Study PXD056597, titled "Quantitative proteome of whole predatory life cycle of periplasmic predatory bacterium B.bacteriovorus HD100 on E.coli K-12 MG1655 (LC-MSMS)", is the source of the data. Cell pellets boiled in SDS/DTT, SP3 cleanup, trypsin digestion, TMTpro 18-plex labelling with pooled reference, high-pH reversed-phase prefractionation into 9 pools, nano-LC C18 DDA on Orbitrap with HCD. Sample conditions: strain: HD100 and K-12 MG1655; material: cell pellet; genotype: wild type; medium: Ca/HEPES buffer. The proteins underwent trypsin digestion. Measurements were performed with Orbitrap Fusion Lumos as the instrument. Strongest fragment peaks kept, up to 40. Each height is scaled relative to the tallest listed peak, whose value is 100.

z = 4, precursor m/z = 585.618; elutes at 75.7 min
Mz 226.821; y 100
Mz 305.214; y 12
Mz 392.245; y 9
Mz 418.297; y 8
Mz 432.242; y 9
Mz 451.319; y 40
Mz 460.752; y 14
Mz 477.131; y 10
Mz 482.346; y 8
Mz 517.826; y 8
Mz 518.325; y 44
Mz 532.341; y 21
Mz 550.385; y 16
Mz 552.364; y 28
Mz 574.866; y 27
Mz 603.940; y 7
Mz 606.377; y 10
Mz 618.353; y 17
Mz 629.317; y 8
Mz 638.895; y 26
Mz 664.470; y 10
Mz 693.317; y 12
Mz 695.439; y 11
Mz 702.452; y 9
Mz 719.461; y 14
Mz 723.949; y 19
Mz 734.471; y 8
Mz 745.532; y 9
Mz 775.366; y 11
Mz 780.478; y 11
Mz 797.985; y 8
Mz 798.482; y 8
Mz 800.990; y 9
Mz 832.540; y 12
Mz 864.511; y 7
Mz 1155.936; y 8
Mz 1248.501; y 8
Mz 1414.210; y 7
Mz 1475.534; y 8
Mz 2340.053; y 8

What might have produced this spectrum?
* (+304.21)-SPNK(+304.21)IQLGLDLTK(+304.21)	99%

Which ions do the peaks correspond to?
m/z 305.214: tag ion
m/z 392.245: b1
m/z 451.319: y1
m/z 518.325: b4^2+
m/z 532.341: y7^2+
m/z 552.364: y2
m/z 574.866: b5^2+
m/z 638.895: b6^2+
m/z 695.439: b7^2+
m/z 723.949: b8^2+
m/z 780.478: y4

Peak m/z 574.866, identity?
mz=574.866; ion=b5^2+; description=the first 5 residues (SPNKI), charge 2+

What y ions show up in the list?
y1, y2, y4 and y7.